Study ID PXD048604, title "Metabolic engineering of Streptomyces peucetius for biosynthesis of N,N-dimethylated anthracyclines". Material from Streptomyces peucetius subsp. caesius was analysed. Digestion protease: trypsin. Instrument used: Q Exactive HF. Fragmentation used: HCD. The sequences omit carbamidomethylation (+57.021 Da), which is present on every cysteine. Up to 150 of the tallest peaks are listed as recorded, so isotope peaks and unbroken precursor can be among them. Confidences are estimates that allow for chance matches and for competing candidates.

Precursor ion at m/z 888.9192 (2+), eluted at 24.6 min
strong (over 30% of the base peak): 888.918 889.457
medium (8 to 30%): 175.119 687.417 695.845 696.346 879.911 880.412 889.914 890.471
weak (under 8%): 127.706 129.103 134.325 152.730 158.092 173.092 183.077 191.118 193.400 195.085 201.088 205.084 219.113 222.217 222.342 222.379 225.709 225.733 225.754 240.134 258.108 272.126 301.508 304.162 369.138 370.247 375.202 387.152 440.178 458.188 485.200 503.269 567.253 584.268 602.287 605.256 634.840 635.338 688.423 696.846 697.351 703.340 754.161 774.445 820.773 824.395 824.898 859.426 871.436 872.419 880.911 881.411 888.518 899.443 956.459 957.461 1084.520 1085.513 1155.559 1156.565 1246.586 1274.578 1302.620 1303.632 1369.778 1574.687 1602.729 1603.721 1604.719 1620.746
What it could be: {"EAADAFAQGGRAEQAER": "confident"}
Mass error: +2.9 ppm | Explained intensity: 51%
Ion assignments: 158.092 [y1-NH3], 173.092 [a2], 175.119 [y1], 183.077 [b2-H2O], 191.118 [internal-AF-CO], 201.088 [b2], 219.113 [internal-AF], 258.108 [internal-EQ], 272.126 [b3], 304.162 [y2], 369.138 [b4-H2O], 375.202 [y3], 387.152 [b4], 440.178 [b5-H2O], 458.188 [b5], 605.256 [b6], 695.845 [y13(2+)], 696.346 [y13(2+) 13C], 696.846 [y13(2+) 13C2], 697.351 [y13(2+) 13C3], 703.340 [y6], 824.395 [y16(2+)], 824.898 [y16(2+) 13C], 859.426 [y7], 879.911 [p-H2O(2+)], 880.412 [p-H2O(2+) 13C], 880.911 [p-H2O(2+) 13C2], 881.411 [p-H2O(2+) 13C3], 888.918 [p(2+)], 899.443 [y8-NH3], 956.459 [y9-NH3], 957.461 [y9-NH3 13C], 1084.520 [y10-NH3], 1155.559 [y11-NH3], 1156.565 [y11-NH3 13C], 1246.586 [a13], 1274.578 [b13], 1302.620 [y12-NH3], 1303.632 [y12-NH3 13C], 1602.729 [b16], 1603.721 [b16 13C], 1604.719 [b16 13C2]